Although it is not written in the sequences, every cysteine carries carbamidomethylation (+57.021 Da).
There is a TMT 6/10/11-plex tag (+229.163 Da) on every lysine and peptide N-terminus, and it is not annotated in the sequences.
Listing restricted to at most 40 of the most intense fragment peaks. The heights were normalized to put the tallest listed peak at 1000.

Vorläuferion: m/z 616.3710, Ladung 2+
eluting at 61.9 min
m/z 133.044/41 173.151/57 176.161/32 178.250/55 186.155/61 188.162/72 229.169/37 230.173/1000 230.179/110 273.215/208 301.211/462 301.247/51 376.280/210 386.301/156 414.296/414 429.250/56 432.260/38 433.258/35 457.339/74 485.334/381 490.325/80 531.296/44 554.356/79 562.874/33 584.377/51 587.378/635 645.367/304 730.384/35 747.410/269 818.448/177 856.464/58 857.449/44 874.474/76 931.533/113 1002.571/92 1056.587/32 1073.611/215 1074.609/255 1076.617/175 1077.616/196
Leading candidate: ALACPNK
Match confidence: 0.99
Not ruled out: none
Mods: only the fixed ones | Calculated monoisotopic mass: 1230.7160 Da | Precursor error: +9.3 ppm | Order not fixed by the main ion series: none
What each peak is: 376.280 y1+, 490.325 y2+, 587.378 y3+, 747.410 y4+, 818.448 y5+, 931.533 y6+, 301.211 b1+, 414.296 b2+, 485.334 b3+, 645.367 b4+, 856.464 b6+, 730.384 y4-NH3+, 273.215 a1+, 386.301 a2+, 457.339 a3+, 133.044 imm C(cam), 230.173 cleaved tag

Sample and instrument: The sample was sourced from Desulfitobacterium hafniense DCB-2. Cleaved with trypsin. MS2 spectra: HCD, acquired on Orbitrap Fusion Lumos.